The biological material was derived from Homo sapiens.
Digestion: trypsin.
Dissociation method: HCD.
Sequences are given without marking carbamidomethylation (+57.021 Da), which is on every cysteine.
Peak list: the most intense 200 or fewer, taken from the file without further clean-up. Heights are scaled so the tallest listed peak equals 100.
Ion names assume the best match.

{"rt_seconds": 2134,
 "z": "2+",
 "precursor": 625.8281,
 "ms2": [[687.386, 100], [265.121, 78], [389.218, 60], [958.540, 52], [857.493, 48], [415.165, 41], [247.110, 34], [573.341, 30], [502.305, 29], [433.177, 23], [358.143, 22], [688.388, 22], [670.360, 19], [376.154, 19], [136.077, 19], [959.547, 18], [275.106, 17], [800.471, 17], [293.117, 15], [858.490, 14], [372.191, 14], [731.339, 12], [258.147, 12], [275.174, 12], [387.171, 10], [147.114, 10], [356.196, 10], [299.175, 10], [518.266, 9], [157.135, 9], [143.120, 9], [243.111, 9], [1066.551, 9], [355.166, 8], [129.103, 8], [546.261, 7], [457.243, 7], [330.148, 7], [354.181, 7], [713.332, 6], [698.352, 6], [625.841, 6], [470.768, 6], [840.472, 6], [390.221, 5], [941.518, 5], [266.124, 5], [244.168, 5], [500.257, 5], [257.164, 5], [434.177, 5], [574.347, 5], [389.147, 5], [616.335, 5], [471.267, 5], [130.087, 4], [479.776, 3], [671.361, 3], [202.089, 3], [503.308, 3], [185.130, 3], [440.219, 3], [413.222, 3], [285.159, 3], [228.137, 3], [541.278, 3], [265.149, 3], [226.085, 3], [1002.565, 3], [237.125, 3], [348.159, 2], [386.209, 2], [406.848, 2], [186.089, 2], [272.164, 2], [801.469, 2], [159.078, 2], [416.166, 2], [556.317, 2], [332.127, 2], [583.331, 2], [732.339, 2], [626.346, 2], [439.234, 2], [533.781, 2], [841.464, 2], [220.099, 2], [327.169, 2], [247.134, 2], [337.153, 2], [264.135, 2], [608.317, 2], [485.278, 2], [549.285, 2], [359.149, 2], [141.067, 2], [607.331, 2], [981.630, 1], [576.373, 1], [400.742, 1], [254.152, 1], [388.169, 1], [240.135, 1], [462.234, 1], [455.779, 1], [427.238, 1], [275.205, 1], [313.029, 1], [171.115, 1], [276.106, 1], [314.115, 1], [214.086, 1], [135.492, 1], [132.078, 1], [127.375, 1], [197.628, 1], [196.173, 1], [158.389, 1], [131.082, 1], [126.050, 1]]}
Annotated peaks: y1 +K 147.114, y2 +Q 275.174, y3 +N 389.218, y4 +I 502.305, y5 +A 573.341, y6 +N 687.386, y7 +I 800.471, y7++ 400.742, y8 +G 857.493, y9 +T 958.540, y9++ 479.776, b2 +Q(+0.98)Y 293.117, y1-H2O 129.103, y1-NH3 130.087, y2-H2O 257.164, y2-NH3 258.147, y3-NH3 372.191, y4-NH3 485.278, y5-NH3 556.317, y6-NH3 670.360, y8-NH3 840.472, y9-NH3 941.518, y9-H2O++ 470.768, b2-H2O 275.106, b3-H2O 376.154, b4-H2O 433.177, b5-H2O 546.261, b7-H2O 731.339, a2 265.121, internal-TG-CO 131.082, internal-TG-H2O 141.067, internal-GI-CO 143.120, internal-AI-CO 157.135, internal-TG 159.078, internal-GI 171.115, internal-AI 185.130, internal-NA 186.089, internal-IN 228.137, internal-NQ 243.111, internal-TGI-H2O 254.152, internal-TGI 272.164, internal-GIN 285.159, internal-INA 299.175, internal-INQ 356.196, internal-TGIN 386.209, internal-NAIN 413.222, internal-AINQ 427.238, imm(Y) 136.077, a2 13C 266.124, b2-H2O 13C 276.106, y3 13C 390.221, b4-H2O 13C 434.177, y9-H2O++ 13C 471.267, y4 13C 503.308, y5 13C 574.347, y6-NH3 13C 671.361, y6 13C 688.388, b7-H2O 13C 732.339, y7 13C 801.469, y8 13C 858.490, y9 13C 959.547
Likeliest peptide: Q(+0.98)YTGINAINQK, 99%
Molecular formula: C54H87N15O19 | Theoretical neutral mass: 1249.6303 Da | Precursor error: +9.1 ppm | Intensity explained: 75% | Backbone bonds with an ion: 9 of 10